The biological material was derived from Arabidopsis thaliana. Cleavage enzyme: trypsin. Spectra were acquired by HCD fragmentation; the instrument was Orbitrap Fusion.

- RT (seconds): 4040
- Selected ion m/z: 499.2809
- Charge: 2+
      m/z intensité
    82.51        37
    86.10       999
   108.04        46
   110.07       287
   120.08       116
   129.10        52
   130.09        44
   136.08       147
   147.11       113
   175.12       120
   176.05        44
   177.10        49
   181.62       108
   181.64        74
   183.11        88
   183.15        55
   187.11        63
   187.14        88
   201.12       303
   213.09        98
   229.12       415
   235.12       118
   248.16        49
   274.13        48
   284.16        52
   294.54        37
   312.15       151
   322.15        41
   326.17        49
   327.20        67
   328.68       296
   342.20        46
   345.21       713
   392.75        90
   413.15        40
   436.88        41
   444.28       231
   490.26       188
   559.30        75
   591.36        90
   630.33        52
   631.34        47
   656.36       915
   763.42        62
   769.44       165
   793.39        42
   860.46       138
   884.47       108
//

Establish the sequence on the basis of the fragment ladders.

The precursor at m/z 499.2809, charge 2+, has a neutral mass of 996.547 Da.

y ions, from the C-terminus, starting at water plus a proton (19.018):
y1 147.11: +128.09 = K
y2 248.16: +101.05 = T
y3 345.21: +97.05 = P
y4 444.28: +99.07 = V
y5 559.30: +115.02 = D
y6 656.36: +97.06 = P
y7 769.44: +113.08 = L/I
y8 884.47: +115.03 = D
The whole peptide (MH+) lies 113.08 above the last y ion, matching L/I

b series, N-terminal residue first, counted from a proton (1.007):
b2 229.12: +228.11 = a gap (could be D + L/I, or E + V, or M + P, in either order)
b3 342.20: +113.08 = L/I

The peptide LDLPDVPTK is the match, with a theoretical mass of 996.549 Da. The steps do not tell L from I, so the letters chosen there are not shown by the ladders.

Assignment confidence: 0.99
Interpreted peaks: 86.10 (immonium L/I), 129.10 (y1-H2O), 130.09 (y1-NH3), 147.11 (y1), 201.12 (a2), 213.09 (PD internal), 229.12 (b2), 248.16 (y2), 312.15 (PDV internal), 326.17 (DLP internal), 327.20 (y3-H2O), 328.68 (y6++), 342.20 (b3), 345.21 (y3), 444.28 (y4), 559.30 (y5), 656.36 (y6), 769.44 (y7), 884.47 (y8)